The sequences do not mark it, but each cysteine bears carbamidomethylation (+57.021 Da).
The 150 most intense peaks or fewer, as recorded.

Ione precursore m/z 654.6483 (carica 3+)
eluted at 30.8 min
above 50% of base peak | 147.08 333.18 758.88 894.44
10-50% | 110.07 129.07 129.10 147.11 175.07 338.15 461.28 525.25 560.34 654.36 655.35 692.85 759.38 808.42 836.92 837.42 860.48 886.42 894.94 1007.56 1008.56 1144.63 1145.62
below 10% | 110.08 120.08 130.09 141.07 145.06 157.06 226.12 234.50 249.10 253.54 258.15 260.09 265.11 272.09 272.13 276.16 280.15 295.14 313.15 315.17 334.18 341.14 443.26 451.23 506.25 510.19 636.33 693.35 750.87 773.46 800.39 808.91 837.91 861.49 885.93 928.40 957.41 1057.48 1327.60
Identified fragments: y1 +K at 147.11, y2 +E at 276.16, y3 +G at 333.18, y4 +K at 461.28, y5 +V at 560.34, y7 +NV at 773.46, y8 +S at 860.48, y9 +F at 1007.56, y10 +H at 1144.63, y13^2 +DQE at 758.88, y14^2 +V at 808.42, y15^2 +G at 836.92, y16^2 +N(deam) at 894.44, b2 +SS at 175.07, y1-18 at 129.10, y1-17 at 130.09, y2-18 at 258.15, y3-18 at 315.17, y4-18 at 443.26, y12-17^2 at 692.85, y16-17^2 at 885.93, b2-18 at 157.06, b3-18 at 272.09, a2 at 147.08, int SN(deam)G at 260.09, int N(deam)GV at 272.13, int DQEH at 510.19, H immonium at 110.07, F immonium at 120.08, y3 iso1 at 334.18, y12-17^2 iso1 at 693.35, y13^2 iso1 at 759.38, y14^2 iso1 at 808.91, y15^2 iso1 at 837.42, y8 iso1 at 861.49, y16^2 iso1 at 894.94, y9 iso1 at 1008.56
Call: SSN(deam)GVDQEHFSNVVKGEK
Confidence: high
Mods: deamidation on N3
Chemical formula: C82H128N24O32
Calculated mass: 1960.9126 Da
Explained intensity: 75%
Protein match: Tropomodulin-3 (TMOD3, Q9NYL9)
Position in protein: 155-172
Order taken from the database: D6-E8, N12-V13

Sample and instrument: The sample analysed here came from Homo sapiens. Acquired with HCD fragmentation.